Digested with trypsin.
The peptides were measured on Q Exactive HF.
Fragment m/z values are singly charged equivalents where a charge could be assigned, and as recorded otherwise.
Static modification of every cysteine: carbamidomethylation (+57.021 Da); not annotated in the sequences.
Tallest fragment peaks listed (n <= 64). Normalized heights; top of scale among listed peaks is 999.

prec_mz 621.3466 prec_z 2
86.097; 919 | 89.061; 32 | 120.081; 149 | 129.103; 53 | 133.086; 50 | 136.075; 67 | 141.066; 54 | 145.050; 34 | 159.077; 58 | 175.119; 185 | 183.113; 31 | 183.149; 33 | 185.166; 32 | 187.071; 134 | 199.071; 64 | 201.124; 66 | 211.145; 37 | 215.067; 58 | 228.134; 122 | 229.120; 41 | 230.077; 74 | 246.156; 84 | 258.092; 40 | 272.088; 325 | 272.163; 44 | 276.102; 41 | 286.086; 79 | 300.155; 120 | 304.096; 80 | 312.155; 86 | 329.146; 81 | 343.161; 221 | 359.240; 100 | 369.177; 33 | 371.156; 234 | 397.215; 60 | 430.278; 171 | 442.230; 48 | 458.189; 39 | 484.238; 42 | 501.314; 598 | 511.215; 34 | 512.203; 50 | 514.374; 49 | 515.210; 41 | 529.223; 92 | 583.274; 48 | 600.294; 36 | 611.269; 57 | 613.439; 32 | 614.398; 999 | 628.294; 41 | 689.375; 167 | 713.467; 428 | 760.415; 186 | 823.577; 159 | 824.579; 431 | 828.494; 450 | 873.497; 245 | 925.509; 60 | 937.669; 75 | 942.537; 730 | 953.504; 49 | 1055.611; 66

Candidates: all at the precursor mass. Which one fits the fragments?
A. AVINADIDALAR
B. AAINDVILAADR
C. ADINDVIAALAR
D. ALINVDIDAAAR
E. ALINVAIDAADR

ADINDVIAALAR, listed as C.

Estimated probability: 0.99
Peak assignments:
m/z 614.40: y6
m/z 86.10: imm L/I
m/z 942.54: y9
m/z 501.31: y5
m/z 828.49: y8
m/z 713.47: y7
m/z 343.16: int(DIN)
m/z 175.12: y1
m/z 430.28: y4
m/z 187.07: b2
m/z 228.13: int(IN)
m/z 300.16: b3
m/z 359.24: y3
m/z 529.22: b5
m/z 246.16: y2
m/z 329.15: int(NDV)
m/z 230.08: int(ND)
m/z 1055.61: y10
m/z 201.12: int(DI-28)
m/z 925.51: y9-17
m/z 159.08: a2
m/z 611.27: b6-17
m/z 512.20: b5-17
m/z 442.23: int(INDV)
m/z 272.16: a3
m/z 229.12: int(DI)
m/z 628.29: b6
m/z 458.19: int(DIND)
m/z 600.29: a6
m/z 511.22: b5-18